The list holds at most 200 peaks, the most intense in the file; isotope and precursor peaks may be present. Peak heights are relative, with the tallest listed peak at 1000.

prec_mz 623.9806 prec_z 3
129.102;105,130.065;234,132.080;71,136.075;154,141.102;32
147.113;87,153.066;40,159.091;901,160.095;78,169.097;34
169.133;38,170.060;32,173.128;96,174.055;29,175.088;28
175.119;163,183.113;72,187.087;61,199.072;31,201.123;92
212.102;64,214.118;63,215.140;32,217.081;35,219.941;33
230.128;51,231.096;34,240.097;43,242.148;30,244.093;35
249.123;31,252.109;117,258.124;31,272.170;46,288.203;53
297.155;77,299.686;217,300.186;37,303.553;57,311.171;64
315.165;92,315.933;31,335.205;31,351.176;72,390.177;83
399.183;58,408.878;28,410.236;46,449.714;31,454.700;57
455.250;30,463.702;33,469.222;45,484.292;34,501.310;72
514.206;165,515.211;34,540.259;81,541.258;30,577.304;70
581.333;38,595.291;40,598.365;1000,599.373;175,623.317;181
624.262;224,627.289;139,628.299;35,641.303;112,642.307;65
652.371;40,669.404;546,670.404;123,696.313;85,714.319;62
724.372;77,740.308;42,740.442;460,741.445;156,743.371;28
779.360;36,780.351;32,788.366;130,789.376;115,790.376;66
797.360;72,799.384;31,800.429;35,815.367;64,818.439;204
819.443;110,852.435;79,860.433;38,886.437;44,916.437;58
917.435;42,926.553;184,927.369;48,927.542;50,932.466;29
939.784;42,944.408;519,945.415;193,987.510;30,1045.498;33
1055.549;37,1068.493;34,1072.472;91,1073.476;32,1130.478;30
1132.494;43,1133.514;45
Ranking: {"HNVM[Dioxidation]ISTEWAAPNVLR": "fairly high"}
PTMs: dioxidation on M4
Chemical formula: C81H128N24O25S
Theoretical neutral mass: 1868.9203 Da
Precursor mass error: -0.2 ppm
Matched intensity: 59%
Organism: Bos taurus
Precursor neutral mass: 1868.920 Da
Stretches of unproven order: H1-N2, N13-V14
Fragment matches:
- 598.365: y5
- 159.091: immonium W
- 669.404: y6
- 944.408: b8
- 740.442: y7
- 299.686: y5^2
- 945.415: b8 M+1
- 599.373: y5 M+1
- 514.206: b4
- 175.119: y1
- 741.445: y7 M+1
- 627.289: b5
- 670.404: y6 M+1
- 252.109: b2
- 173.128: int IS-CO
- 201.123: int IS
- 696.313: b6-H2O
- 160.095: immonium W M+1
- 183.113: int IS-H2O
- 501.310: y4
- 797.360: b7-H2O
- 351.176: b3
- 311.171: int PNV
- 815.367: b7
- 212.102: int PN
- 214.118: int NV
- 714.319: b6
- 399.183: b7-H2O^2
- 288.203: y2
- 230.128: int WA-CO
- 652.371: y6-NH3
- 581.333: y5-NH3
- 1055.549: y9
- 300.186: y5^2 M+1
- 231.096: int TE
- 515.211: b4 M+1
- 484.292: y4-NH3
- 169.097: int AP
- 463.702: b8-H2O^2
- 141.102: int AP-CO
- 258.124: int WA
- 335.205: y6^2
- 1130.478: b9
- 455.250: y8-NH3^2

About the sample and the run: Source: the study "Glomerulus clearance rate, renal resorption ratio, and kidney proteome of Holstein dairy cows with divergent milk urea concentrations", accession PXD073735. This one is from Bos taurus. The digesting enzyme was trypsin. MS instrument: Q Exactive HF.